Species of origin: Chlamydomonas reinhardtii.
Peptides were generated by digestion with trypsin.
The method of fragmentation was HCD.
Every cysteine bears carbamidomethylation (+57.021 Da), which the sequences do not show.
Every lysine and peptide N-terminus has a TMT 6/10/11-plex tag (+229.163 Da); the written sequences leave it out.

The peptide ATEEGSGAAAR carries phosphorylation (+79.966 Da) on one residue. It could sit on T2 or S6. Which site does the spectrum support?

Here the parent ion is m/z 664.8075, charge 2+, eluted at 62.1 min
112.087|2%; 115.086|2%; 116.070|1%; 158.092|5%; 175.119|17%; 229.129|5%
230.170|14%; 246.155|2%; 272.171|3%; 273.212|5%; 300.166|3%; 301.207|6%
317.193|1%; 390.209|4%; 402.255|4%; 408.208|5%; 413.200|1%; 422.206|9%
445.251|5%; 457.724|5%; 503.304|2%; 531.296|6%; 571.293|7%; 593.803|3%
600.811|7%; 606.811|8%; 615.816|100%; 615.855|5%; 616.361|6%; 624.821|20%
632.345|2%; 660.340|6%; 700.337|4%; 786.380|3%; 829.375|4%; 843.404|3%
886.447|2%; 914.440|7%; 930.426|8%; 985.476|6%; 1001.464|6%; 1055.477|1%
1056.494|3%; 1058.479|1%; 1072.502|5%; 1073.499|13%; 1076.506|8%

b2+ at 402.255, b3+ at 531.296 and b4+ at 660.340 can be explained by S6 but not by T2. The location is S6: ATEEGS(+79.97)GAAAR.

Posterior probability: 99%
Fragment assignments: 112.087: R-NH3 immonium, 158.092: y1-NH3+, 175.119: y1+, 229.129: y2-NH3+, 230.170: cleaved tag, 246.155: y2+, 273.212: a1+, 300.166: y3-NH3+, 301.207: b1+, 317.193: y3+, 402.255: b2+, 445.251: y5+, 503.304: a3+, 531.296: b3+, 571.293: y7-H3PO4+, 615.816: prec-H3PO4++, 632.345: a4+, 660.340: b4+, 700.337: y8-H3PO4+, 786.380: b6-H3PO4+, 829.375: y9-H3PO4+, 843.404: b7-H3PO4+, 914.440: b8-H3PO4+, 930.426: y10-H3PO4+, 985.476: b9-H3PO4+